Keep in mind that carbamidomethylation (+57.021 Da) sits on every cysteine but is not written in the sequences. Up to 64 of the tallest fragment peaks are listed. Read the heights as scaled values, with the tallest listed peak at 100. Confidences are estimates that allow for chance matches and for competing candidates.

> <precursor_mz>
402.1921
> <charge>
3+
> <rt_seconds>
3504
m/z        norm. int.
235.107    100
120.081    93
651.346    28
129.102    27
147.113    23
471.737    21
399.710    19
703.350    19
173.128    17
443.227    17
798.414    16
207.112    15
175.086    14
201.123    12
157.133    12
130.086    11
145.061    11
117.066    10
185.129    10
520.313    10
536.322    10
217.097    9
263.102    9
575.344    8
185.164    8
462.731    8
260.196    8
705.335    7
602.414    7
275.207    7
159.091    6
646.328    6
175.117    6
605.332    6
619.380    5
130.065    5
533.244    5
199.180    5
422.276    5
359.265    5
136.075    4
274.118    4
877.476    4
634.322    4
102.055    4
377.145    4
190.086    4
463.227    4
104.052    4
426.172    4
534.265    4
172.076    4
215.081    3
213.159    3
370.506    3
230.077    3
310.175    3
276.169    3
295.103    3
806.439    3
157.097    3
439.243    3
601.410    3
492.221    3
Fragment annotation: y1 at 147.113; y2 at 275.207; y3 at 422.276; y4 at 536.322; y5 at 651.346; y6 at 798.414; y6++ at 399.710; y7++ at 443.227; y8++ at 471.737; b2 at 263.102; y1-H2O at 129.102; y1-NH3 at 130.086; y5-NH3 at 634.322; y8-H2O++ at 462.731; y8-NH3++ at 463.227; a2 at 235.107; internal GS-CO at 117.066; internal GS at 145.061; internal DN at 230.077; internal FK at 276.169; internal FDN at 377.145; imm(F) at 120.081
Proposed peptide: DFGSFDNFKK
Assignment confidence: confident, 99%
Molecular formula: C56H77N13O17 | Theoretical neutral mass: 1203.5560 Da | Precursor error: -1.3 ppm | Matched intensity: 61% | Backbone bonds with an ion: 8 of 9 | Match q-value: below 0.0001 | Precursor neutral mass: 1203.554 Da

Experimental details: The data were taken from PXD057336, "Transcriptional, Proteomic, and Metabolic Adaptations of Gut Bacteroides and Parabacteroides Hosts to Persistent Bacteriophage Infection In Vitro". Proteins were digested with trypsin. Recorded with HCD fragmentation (instrument: Orbitrap Exploris 480).